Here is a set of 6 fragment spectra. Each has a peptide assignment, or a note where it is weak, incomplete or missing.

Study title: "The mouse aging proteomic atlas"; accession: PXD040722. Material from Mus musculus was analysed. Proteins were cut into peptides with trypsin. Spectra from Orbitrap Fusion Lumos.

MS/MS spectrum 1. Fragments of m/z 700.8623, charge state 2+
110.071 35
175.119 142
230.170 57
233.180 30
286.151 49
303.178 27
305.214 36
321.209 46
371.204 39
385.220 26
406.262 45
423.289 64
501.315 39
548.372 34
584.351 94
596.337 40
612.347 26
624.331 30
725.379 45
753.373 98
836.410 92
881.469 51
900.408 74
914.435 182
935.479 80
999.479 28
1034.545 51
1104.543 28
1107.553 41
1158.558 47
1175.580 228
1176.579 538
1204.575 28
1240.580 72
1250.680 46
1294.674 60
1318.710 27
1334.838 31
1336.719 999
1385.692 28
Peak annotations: 175.119 -> y1 +R, 303.178 -> y2 +Q, 501.315 -> y4 +VV, 406.262 -> b1 +(tmtpro)-T, 624.331 -> b2 +W(diox), 753.373 -> b3 +E, 900.408 -> b4 +M(ox), 999.479 -> b5 +V, 286.151 -> y2-NH3, 385.220 -> y3-NH3, 584.351 -> y5-CH4SO, 836.410 -> b4-CH4SO, 935.479 -> b5-CH4SO, 1034.545 -> b6-CH4SO, 596.337 -> a2, 725.379 -> a3, 305.214 -> tag ion
Suggested sequence: (tmtpro)-TW(diox)EM(ox)VVQR - very likely
Elemental formula: C54[13C]7H98N14[15N]2O19S
Precursor error: +0.7 ppm
Share of listed intensity explained: 27%

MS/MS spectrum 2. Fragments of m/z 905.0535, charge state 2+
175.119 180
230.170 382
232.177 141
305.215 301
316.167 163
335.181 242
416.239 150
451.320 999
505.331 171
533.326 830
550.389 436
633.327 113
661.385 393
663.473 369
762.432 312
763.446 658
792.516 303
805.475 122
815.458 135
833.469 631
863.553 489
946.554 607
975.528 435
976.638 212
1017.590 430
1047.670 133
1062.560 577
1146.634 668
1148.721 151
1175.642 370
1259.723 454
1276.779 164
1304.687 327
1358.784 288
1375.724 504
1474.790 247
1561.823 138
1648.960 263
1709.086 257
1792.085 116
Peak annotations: 451.320 -> y1 +K(tmtpro), 550.389 -> y2 +V, 663.473 -> y3 +L, 792.516 -> y4 +E, 863.553 -> y5 +A, 976.638 -> y6 +L, 1047.670 -> y7 +A, 1148.721 -> y8 +T, 1276.779 -> y9 +Q, 533.326 -> b1 +(tmtpro)-K(succ), 661.385 -> b2 +Q, 762.432 -> b3 +T, 833.469 -> b4 +A, 946.554 -> b5 +L, 1017.590 -> b6 +A, 1146.634 -> b7 +E, 1259.723 -> b8 +L, 1358.784 -> b9 +V, 815.458 -> b4-H2O, 505.331 -> a1, 805.475 -> a4, 305.215 -> tag ion
Suggested sequence: (tmtpro)-K(succ)QTALAELVK(tmtpro) - very likely
Elemental formula: C69[13C]14H143N15[15N]4O24
Precursor error: +1.1 ppm
Share of listed intensity explained: 62%

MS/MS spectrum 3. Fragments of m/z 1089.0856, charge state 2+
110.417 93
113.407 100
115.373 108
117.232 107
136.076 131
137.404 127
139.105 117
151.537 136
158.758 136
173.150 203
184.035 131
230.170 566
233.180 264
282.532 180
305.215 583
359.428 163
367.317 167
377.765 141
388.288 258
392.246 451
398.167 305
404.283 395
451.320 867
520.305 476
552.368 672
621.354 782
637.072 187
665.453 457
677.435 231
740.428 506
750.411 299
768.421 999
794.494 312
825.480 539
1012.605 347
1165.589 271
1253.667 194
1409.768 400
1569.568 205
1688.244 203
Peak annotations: 451.320 -> y1 +K(tmtpro), 552.368 -> y2 +T, 665.453 -> y3 +I, 794.494 -> y4 +E, 1012.605 -> y6 +FA, 1409.768 -> y10, 392.246 -> b1 +(tmtpro)-S, 520.305 -> b2 +Q, 621.354 -> b3 +T, 768.421 -> b4 +F, 1165.589 -> b8, 750.411 -> b4-H2O, 740.428 -> a4, 398.167 -> int(PNAD), 305.215 -> tag ion
Suggested sequence: (tmtpro)-SQTFPNADFAEITK(tmtpro) - very likely
Elemental formula: C86[13C]14H155N19[15N]4O30
Precursor error: -4.4 ppm
Share of listed intensity explained: 60%
Specificity: one end was not made by the enzyme

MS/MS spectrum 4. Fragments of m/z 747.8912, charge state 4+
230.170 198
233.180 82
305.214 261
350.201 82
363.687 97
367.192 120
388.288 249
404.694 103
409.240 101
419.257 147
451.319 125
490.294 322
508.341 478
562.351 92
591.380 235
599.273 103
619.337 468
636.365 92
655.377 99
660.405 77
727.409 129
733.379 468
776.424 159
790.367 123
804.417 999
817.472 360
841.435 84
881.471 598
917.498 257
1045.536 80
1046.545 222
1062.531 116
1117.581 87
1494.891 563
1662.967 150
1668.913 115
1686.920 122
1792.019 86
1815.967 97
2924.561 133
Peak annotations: 451.319 -> y1 +K(tmtpro), 508.341 -> y2 +G, 655.377 -> y3 +M(ox), 404.694 -> y4^2 +E(al), 599.273 -> y7^2 +YEP, 419.257 -> b1 +(tmtpro)-N, 490.294 -> b2 +A, 619.337 -> b3 +E, 733.379 -> b4 +N, 804.417 -> b5 +A, 917.498 -> b6 +I, 1046.545 -> b7 +E, 1117.581 -> b8 +A, 1662.967 -> b10 +LK(tmtpro), 1792.019 -> b11 +E, 591.380 -> y3-CH4SO, 790.367 -> y4-H2O, 841.435 -> y5-CH4SO, 776.424 -> a5, 562.351 -> int(K(tmtpro)E), 305.214 -> tag ion
Suggested sequence: (tmtpro)-NAENAIEALK(tmtpro)EYEPEM(ox)GK(tmtpro) + an aluminium ion in place of three protons (+23.958 Da) (site open) - very likely

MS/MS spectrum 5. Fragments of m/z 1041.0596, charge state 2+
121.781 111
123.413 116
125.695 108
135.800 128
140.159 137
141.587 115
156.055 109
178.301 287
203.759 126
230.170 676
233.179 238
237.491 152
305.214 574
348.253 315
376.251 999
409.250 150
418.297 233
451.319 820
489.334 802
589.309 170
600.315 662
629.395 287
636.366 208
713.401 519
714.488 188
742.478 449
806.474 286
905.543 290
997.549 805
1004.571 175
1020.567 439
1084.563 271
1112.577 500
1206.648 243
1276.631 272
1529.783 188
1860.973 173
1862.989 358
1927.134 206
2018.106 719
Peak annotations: 451.319 -> y1 +K[+304.2071], 600.315 -> y2 +C[+45.9877], 713.401 -> y3 +L, 997.549 -> y6 +GQV, 1112.577 -> y7 +N[+0.9840], 376.251 -> b1 +[+304.2071]-A, 489.334 -> b2 +L, 636.366 -> b3 +M[+15.9949], 806.474 -> b5 +GL, 1084.563 -> b7 +YN[+0.9840], 629.395 -> b4-CH4SO, 742.478 -> b5-CH4SO, 905.543 -> b6-CH4SO, 1020.567 -> b7-CH4SO, 348.253 -> a1, 305.214 -> tag ion
Suggested sequence: [+304.2071]-ALM[+15.9949]GLYN[+0.9840]GQVLC[+45.9877]K[+304.2071] - likely

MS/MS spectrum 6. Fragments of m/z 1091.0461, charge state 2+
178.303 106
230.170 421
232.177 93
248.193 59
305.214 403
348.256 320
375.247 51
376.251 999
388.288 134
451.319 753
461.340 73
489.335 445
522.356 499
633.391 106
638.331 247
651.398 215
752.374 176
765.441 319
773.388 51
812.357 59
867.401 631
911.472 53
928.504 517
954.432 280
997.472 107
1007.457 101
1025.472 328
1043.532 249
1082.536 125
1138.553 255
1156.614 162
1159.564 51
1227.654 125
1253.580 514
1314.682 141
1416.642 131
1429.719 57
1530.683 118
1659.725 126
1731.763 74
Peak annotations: 451.319 -> y1 +K[+304.2071], 522.356 -> y2 +A, 651.398 -> y3 +E, 765.441 -> y4 +N, 928.504 -> y5 +Y, 1043.532 -> y6 +D, 1156.614 -> y7 +L, 1227.654 -> y8 +A, 1314.682 -> y9 +S, 1429.719 -> y10 +D, 376.251 -> b1 +[+304.2071]-A, 489.335 -> b2 +L, 638.331 -> b3 +C[+45.9877], 752.374 -> b4 +N, 867.401 -> b5 +D, 954.432 -> b6 +S, 1025.472 -> b7 +A, 1138.553 -> b8 +L, 1253.580 -> b9 +D, 1416.642 -> b10 +Y, 1530.683 -> b11 +N, 1659.725 -> b12 +E, 633.391 -> y3-H2O, 911.472 -> y5-NH3, 1007.457 -> b7-H2O, 348.256 -> a1, 461.340 -> a2, 997.472 -> a7, 1082.536 -> precursor-NH3^2, 305.214 -> tag ion
Suggested sequence: [+304.2071]-ALC[+45.9877]NDSALDYNEAK[+304.2071] - very likely